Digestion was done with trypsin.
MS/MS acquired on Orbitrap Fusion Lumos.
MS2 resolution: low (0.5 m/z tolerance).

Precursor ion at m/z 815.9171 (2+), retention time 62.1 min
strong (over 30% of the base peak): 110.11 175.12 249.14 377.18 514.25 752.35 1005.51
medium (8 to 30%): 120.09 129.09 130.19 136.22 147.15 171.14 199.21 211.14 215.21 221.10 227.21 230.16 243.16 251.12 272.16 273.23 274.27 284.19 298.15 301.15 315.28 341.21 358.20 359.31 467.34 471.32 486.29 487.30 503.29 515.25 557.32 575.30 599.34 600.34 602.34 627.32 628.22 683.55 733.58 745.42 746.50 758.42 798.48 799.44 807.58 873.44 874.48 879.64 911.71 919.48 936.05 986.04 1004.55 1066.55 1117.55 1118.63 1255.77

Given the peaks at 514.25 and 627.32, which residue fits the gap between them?
The spacing comes out at 113.07. That corresponds to leucine or isoleucine (L/I), residue mass 113.08.

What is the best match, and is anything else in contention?
[-17.0265]-QHQHLMQAWTIVR
Confidence: confident, 99%

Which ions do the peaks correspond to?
[(110.11, "imm H"), (175.12, "y1"), (221.10, "a2"), (249.14, "b2"), (274.27, "y2"), (377.18, "b3"), (471.32, "y4-NH3"), (486.29, "a4"), (514.25, "b4"), (515.25, "b4 M+1"), (599.34, "a5"), (627.32, "b5"), (745.42, "y6"), (746.50, "y6 M+1"), (758.42, "b6"), (873.44, "y7"), (1004.55, "y8"), (1117.55, "y9")]

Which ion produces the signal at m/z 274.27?
m/z 274.27 represents y2, namely the last 2 residues (VR), charge 1+.

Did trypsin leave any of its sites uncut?
Missed cleavages: none.